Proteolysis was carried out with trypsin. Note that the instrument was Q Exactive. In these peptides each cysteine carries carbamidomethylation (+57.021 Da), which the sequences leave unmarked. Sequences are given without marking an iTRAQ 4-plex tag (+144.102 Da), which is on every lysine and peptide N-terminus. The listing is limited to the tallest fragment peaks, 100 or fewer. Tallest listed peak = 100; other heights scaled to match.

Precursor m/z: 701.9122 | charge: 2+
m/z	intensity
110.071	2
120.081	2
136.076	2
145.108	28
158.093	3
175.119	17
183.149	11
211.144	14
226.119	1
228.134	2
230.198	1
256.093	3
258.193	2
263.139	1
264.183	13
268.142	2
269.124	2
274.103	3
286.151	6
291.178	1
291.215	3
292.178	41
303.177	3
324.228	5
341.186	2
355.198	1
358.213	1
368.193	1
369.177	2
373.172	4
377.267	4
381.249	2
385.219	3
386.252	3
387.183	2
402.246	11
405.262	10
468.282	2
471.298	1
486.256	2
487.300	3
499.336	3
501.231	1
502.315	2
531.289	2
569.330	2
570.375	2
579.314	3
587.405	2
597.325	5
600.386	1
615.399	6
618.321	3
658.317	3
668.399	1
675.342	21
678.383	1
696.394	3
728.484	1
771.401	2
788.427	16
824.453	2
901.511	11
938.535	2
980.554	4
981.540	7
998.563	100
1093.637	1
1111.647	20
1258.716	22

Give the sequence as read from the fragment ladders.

The 2+ precursor at m/z 701.9122 corresponds to a neutral mass of 1401.810 Da.

y ions, from the C-terminus, starting at water plus a proton (19.018):
y1 175.119: +156.101 = R
y2 303.177: +128.058 = Q
y3 402.246: +99.069 = V
y4 531.289: +129.043 = E
y5 618.321: +87.032 = S
y6 675.342: +57.021 = G
y7 788.427: +113.085 = L/I
y8 901.511: +113.084 = L/I
y9 998.563: +97.052 = P
y10 1111.647: +113.084 = L/I
Beyond the last y ion, up to the whole peptide (MH+): 291.17 = F with the terminal +144.10

In the b series, reading runs from the N-terminus and begins at a proton (1.007):
b1 292.178: +291.171 = F with the terminal +144.10
b2 405.262: +113.084 = L/I
b3 502.315: +97.053 = P
b4 615.399: +113.084 = L/I
b5 728.484: +113.085 = L/I

So the match is FLPLIGSEVQR, and its mass works out to 1401.810 Da. The steps do not tell L from I, so the letters chosen there are not shown by the ladders.

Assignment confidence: 99%
Assignments: 120.081 -> immonium F; 145.108 -> whole tag; 158.093 -> y1-NH3; 175.119 -> y1; 183.149 -> int(LP-CO); 211.144 -> int(LP); 228.134 -> int(VQ); 256.093 -> int(GSE-H2O); 264.183 -> a1; 274.103 -> int(GSE); 286.151 -> y2-NH3; 292.178 -> b1; 303.177 -> y2; 324.228 -> int(LPL); 373.172 -> int(GSEV); 377.267 -> a2; 381.249 -> int(PLIG); 385.219 -> y3-NH3; 402.246 -> y3; 405.262 -> b2; 468.282 -> int(PLIGS); 502.315 -> b3; 531.289 -> y4; 587.405 -> a4; 597.325 -> int(PLIGSE); 615.399 -> b4; 618.321 -> y5; 658.317 -> y6-NH3; 675.342 -> y6; 728.484 -> b5; 771.401 -> y7-NH3; 788.427 -> y7; 901.511 -> y8; 980.554 -> y9-H2O; 981.540 -> y9-NH3; 998.563 -> y9; 1093.637 -> y10-H2O; 1111.647 -> y10